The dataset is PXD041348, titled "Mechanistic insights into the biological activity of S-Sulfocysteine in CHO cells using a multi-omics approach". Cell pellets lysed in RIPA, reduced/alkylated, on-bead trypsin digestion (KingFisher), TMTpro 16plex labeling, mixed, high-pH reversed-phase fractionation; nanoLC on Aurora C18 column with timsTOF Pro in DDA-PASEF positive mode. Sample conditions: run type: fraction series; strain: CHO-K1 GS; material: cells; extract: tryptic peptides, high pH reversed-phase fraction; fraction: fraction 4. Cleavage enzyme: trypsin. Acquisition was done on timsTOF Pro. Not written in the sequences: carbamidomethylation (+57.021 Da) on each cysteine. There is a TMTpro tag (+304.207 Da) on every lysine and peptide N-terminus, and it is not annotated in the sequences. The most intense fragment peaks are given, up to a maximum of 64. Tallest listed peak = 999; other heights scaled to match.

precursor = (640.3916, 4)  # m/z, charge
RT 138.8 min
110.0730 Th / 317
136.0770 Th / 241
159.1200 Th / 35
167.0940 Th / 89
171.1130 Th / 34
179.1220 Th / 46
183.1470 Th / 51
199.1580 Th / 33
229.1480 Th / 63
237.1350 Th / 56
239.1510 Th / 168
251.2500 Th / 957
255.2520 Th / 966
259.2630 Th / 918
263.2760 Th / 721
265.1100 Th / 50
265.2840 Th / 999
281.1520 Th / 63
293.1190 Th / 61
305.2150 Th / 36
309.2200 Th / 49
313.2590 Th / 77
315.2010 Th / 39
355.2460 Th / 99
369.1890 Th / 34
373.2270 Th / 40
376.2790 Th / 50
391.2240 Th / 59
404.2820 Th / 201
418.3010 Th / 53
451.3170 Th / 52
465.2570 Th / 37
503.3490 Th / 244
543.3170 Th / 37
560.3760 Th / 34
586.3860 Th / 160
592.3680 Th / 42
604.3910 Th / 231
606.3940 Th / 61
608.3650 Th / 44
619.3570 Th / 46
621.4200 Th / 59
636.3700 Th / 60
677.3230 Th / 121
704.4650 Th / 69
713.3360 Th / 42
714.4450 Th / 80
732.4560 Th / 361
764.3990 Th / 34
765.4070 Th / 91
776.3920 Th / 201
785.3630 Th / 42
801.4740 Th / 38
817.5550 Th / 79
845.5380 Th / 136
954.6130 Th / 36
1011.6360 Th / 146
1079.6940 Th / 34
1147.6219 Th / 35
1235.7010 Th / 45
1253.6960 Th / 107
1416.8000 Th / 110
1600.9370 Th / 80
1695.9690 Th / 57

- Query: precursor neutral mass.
  Neutral mass: 2557.537 Da; formula: (m/z − 1.00728) × 4.

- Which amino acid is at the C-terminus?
  Arginine (R).

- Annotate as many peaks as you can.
  immonium H: 110.0730
immonium Y: 136.0770
tag ion: 305.2150
b1: 404.2820
b2: 503.3490
b3-H2O: 586.3860
b3: 604.3910
y3: 704.4650
b4-H2O: 714.4450
b4: 732.4560
y4: 817.5550
b5: 845.5380
y5: 954.6130
y6: 1011.6360
y9: 1416.8000

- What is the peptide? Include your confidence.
  VVTQLLALYNQGHIKPR, secure, 99%

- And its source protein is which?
  Synaptic vesicle membrane protein VAT-1 homolog (A0A8C2LCW7), residues 354 to 370; number of other genes with the same peptide: 3.

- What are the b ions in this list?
  b1, b2, b3, b4 and b5.